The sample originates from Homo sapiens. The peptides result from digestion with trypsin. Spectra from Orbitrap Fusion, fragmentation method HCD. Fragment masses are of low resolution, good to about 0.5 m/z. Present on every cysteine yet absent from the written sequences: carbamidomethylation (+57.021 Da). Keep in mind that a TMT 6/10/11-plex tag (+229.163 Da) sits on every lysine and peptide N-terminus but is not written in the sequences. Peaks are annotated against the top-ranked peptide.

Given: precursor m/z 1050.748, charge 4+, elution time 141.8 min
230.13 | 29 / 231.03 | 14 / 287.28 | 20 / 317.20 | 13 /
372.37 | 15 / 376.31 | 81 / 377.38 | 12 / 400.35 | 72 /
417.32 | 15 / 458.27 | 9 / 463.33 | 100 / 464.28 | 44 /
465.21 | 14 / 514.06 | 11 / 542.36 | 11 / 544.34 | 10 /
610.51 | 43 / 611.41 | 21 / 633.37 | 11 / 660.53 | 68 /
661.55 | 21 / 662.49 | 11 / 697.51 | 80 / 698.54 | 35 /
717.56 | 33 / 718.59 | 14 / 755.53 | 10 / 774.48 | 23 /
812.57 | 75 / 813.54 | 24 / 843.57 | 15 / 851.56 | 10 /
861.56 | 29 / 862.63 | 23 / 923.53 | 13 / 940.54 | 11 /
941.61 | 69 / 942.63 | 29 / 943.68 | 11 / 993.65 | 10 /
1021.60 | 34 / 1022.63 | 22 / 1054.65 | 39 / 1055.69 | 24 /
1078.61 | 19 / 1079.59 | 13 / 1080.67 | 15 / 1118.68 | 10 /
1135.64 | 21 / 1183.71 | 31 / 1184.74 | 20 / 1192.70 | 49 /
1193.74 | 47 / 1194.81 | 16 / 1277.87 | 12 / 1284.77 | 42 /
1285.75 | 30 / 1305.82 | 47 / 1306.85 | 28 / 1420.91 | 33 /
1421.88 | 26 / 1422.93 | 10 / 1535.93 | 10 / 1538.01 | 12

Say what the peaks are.
287.28 b1, 372.37 a2, 376.31 y1, 377.38 y1 iso1, 400.35 b2, 463.33 y2, 610.51 y3, 611.41 y3 iso1, 660.53 b4, 661.55 b4 iso1, 697.51 y4, 698.54 y4 iso1, 717.56 b5, 718.59 b5 iso1, 774.48 b6, 812.57 y5, 813.54 y5 iso1, 843.57 b7-H2O, 861.56 b7, 923.53 y6-H2O, 941.61 y6, 942.63 y6 iso1, 993.65 a8, 1021.60 b8, 1022.63 b8 iso1, 1054.65 y7, 1055.69 y7 iso1, 1078.61 b9, 1079.59 b9 iso1, 1135.64 b10, 1183.71 y8, 1184.74 y8 iso1, 1192.70 b11, 1193.74 b11 iso1, 1284.77 y9, 1285.75 y9 iso1, 1420.91 b13, 1421.88 b13 iso1

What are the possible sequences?
GLPYGGSCGGGIDGGGSSVTTSGEFSNDITELEDSFSK
Confidence: 99%